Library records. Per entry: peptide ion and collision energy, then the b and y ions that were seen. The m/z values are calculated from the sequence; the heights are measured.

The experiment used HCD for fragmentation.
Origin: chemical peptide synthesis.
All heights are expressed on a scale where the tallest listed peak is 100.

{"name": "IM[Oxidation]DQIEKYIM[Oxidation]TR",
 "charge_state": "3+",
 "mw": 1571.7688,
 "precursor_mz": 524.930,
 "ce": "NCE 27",
 "msms": [[261.13, 8, "b2"], [276.17, 2, "y2"], [350.18, 3, "y5 2+"], [376.15, 3, "b3"], [414.23, 7, "y6 2+"], [423.20, 8, "y3"], [478.75, 4, "y7 2+"], [504.21, 6, "b4"], [519.25, 6, "b8 2+"], [535.29, 8, "y8 2+"], [536.29, 13, "y4"], [599.32, 10, "y9 2+"], [617.30, 4, "b5"], [656.83, 82, "y10 2+"], [699.35, 24, "y5"], [730.35, 100, "y11 2+"], [746.34, 3, "b6"], [827.44, 7, "y6"], [874.43, 2, "b7"], [956.49, 6, "y7"], [1037.50, 2, "b8"], [1069.57, 2, "y8"]]}

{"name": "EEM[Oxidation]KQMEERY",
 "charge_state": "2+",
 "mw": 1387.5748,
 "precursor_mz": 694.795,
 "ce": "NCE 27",
 "msms": [[259.09, 11, "b2"], [338.18, 17, "y2"], [406.13, 14, "b3"], [467.22, 50, "y3"], [492.23, 14, "y7 2+"], [565.75, 100, "y8 2+"], [596.27, 36, "y4"], [604.26, 42, "b9 2+"], [630.27, 28, "y9 2+"], [662.28, 17, "b5"], [727.31, 81, "y5"], [793.32, 6, "b6"], [855.37, 100, "y6"], [922.36, 14, "b7"], [983.46, 47, "y7"], [1130.50, 11, "y8"]]}

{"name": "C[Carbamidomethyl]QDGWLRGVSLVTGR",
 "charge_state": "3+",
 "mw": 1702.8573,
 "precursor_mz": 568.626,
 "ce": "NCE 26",
 "msms": [[175.12, 2, "y1"], [289.10, 16, "b2"], [333.19, 8, "y3"], [404.12, 5, "b3"], [432.26, 12, "y4"], [458.71, 4, "b7 2+"], [472.79, 7, "y9 2+"], [487.22, 4, "b8 2+"], [529.33, 16, "y10 2+"], [536.75, 7, "b9 2+"], [545.34, 7, "y5"], [580.27, 3, "b10 2+"], [622.37, 6, "y11 2+"], [632.37, 23, "y6"], [636.81, 2, "b11 2+"], [650.88, 36, "y12 2+"], [708.39, 100, "y13 2+"], [772.42, 16, "y14 2+"], [788.46, 5, "y8"]]}

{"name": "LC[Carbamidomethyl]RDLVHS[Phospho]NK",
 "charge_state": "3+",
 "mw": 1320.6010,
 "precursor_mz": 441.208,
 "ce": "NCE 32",
 "msms": [[147.11, 15, "y1"], [215.62, 2, "b3 2+"], [261.16, 16, "y2"], [273.13, 30, "b4 2+"], [274.12, 4, "b2"], [283.11, 17, "y4 2+"], [329.67, 9, "b5 2+"], [332.64, 4, "y5 2+"], [389.19, 4, "y6 2+"], [428.15, 5, "y3"], [430.22, 5, "b3"], [447.73, 12, "b7 2+"], [524.75, 2, "y8 2+"], [545.25, 100, "b4"], [565.21, 9, "y4"], [588.26, 1, "b9 2+"], [604.77, 3, "y9 2+"], [658.33, 91, "b5"], [664.28, 3, "y5"], [757.40, 59, "b6"], [894.46, 2, "b7"]]}

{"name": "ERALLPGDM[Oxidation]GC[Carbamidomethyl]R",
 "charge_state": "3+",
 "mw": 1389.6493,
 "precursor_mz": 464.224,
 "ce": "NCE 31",
 "msms": [[175.12, 5, "y1"], [235.64, 1, "b4 2+"], [270.11, 13, "y4 2+"], [286.15, 4, "b2"], [327.62, 1, "y5 2+"], [335.15, 2, "y2"], [357.19, 8, "b3"], [392.17, 19, "y3"], [404.66, 90, "y7 2+"], [461.20, 1, "y8 2+"], [470.27, 71, "b4"], [539.21, 13, "y4"], [583.36, 100, "b5"], [654.23, 9, "y5"], [711.25, 31, "y6"], [737.43, 4, "b7"], [808.31, 24, "y7"], [852.46, 7, "b8"]]}

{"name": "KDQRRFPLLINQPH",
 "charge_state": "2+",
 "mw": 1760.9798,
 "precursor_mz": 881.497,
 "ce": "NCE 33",
 "msms": [[156.08, 21, "y1"], [253.13, 42, "y2"], [381.19, 2, "y3"], [495.23, 5, "y4"], [528.29, 3, "b4"], [577.84, 2, "b9 2+"], [608.32, 3, "y5"], [634.39, 5, "b10 2+"], [684.39, 2, "b5"], [691.41, 36, "b11 2+"], [695.91, 2, "y11 2+"], [721.40, 2, "y6"], [755.44, 15, "b12 2+"], [759.94, 100, "y12 2+"], [803.96, 9, "b13 2+"], [817.45, 4, "y13 2+"], [831.46, 1, "b6"], [931.54, 3, "y8"], [1078.60, 1, "y9"], [1234.71, 2, "y10"], [1381.81, 1, "b11"]]}

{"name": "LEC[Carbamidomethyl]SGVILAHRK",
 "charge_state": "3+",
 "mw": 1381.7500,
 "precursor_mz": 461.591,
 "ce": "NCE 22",
 "msms": [[243.13, 20, "b2"], [312.70, 2, "y5 2+"], [369.24, 1, "y6 2+"], [403.16, 2, "b3"], [440.27, 2, "y3"], [447.29, 3, "y8 2+"], [490.80, 11, "y9 2+"], [511.31, 4, "y4"], [570.82, 100, "y10 2+"], [624.39, 3, "y5"], [635.34, 37, "y11 2+"], [646.29, 2, "b6"], [737.48, 2, "y6"], [759.37, 2, "b7"]]}

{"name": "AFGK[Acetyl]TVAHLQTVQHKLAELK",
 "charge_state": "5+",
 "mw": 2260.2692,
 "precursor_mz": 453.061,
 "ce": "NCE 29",
 "msms": [[147.11, 63, "y1"], [219.11, 48, "b2"], [260.20, 100, "y2"], [389.24, 5, "y3"], [419.76, 30, "y7 2+"], [446.24, 6, "b4"], [460.28, 17, "y4"], [515.64, 49, "y13 3+"], [533.32, 15, "y9 2+"], [539.31, 71, "y14 3+"], [547.29, 5, "b5"], [548.30, 13, "b10 2+"], [572.34, 38, "y15 3+"], [573.36, 52, "y5"], [583.85, 19, "y10 2+"], [606.02, 71, "y16 3+"], [647.88, 28, "y11 2+"], [662.72, 12, "y17 3+"], [681.73, 15, "y18 3+"], [701.46, 37, "y6"], [704.42, 56, "y12 2+"], [772.95, 28, "y13 2+"], [808.47, 37, "y14 2+"], [838.51, 25, "y7"], [908.53, 5, "y16 2+"], [966.57, 17, "y8"], [1166.69, 6, "y10"]]}

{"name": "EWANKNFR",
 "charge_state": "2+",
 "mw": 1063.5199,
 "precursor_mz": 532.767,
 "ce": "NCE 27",
 "msms": [[175.12, 10, "y1"], [316.13, 19, "b2"], [322.19, 13, "y2"], [339.69, 13, "y5 2+"], [375.21, 35, "y6 2+"], [387.17, 3, "b3"], [436.23, 35, "y3"], [468.25, 65, "y7 2+"], [564.33, 29, "y4"], [678.37, 45, "y5"], [749.41, 100, "y6"]]}